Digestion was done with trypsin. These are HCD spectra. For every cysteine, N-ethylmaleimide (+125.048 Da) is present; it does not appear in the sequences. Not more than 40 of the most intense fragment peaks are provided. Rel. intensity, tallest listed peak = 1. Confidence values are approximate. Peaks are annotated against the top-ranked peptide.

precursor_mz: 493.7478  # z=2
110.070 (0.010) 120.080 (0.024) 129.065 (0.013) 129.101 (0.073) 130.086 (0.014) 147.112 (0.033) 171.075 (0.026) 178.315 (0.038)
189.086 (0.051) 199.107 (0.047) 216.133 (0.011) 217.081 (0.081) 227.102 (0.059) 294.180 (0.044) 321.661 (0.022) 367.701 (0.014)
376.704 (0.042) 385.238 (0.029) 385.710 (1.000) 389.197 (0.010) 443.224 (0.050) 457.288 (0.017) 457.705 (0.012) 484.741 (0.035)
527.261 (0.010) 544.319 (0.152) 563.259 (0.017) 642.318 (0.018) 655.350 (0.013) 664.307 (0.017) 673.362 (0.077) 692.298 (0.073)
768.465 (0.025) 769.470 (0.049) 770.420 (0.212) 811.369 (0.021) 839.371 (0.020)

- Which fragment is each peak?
  147.112 [y1 +K]; 457.288 [y4 +GRP]; 544.319 [y5 +S]; 673.362 [y6 +E]; 770.420 [y7 +P]; 385.710 [y7^2+]; 443.224 [y8^2+ +D]; 217.081 [b2 +TD]; 129.101 [y1-18]; 130.086 [y1-17]; 655.350 [y6-18]; 376.704 [y7-18^2+]; 189.086 [a2]; 484.741 [p-18^2+]; 199.107 [internal-PE-28]; 227.102 [internal-PE]

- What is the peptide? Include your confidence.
    TDPESGRPK, 99%